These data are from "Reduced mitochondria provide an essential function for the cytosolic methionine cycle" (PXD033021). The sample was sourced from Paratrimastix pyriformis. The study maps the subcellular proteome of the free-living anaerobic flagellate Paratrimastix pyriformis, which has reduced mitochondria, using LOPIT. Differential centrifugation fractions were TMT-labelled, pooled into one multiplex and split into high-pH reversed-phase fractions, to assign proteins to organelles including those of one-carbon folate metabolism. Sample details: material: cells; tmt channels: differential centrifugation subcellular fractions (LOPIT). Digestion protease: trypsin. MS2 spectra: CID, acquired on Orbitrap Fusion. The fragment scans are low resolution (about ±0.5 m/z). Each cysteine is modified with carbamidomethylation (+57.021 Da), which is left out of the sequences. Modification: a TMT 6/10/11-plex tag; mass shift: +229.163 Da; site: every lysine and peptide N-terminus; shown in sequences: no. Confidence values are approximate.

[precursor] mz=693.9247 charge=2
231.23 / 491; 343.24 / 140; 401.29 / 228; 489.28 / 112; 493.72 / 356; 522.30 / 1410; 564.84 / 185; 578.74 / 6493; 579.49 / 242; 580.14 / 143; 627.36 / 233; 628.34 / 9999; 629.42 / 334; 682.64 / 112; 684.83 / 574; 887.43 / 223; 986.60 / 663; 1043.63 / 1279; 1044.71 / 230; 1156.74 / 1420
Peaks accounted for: 231.23 y2 +VL; 401.29 y4 +GI; 343.24 b1 +I; 887.43 b6; 986.60 b7 +V; 1043.63 b8 +G; 1156.74 b9 +I; 684.83 precursor-H2O^2+
Best match: ITNTDLVGIVL
Posterior probability: 0.99
Modifications: only the fixed ones
Chemical formula: C60[13C]4H112N13[15N]O19
Precursor error: +1.1 ppm
Share of listed intensity explained: 20%
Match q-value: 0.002
Protein: Ribosome biogenesis protein NSA2 (PAPYR_5619, A0ABQ8UME6)
Location: 2231-2241
Protein's organism: Paratrimastix pyriformis
Precursor neutral mass: 1385.835 Da
Specificity: one end was not made by the enzyme
Order taken from the database: T2-L6, V10-L11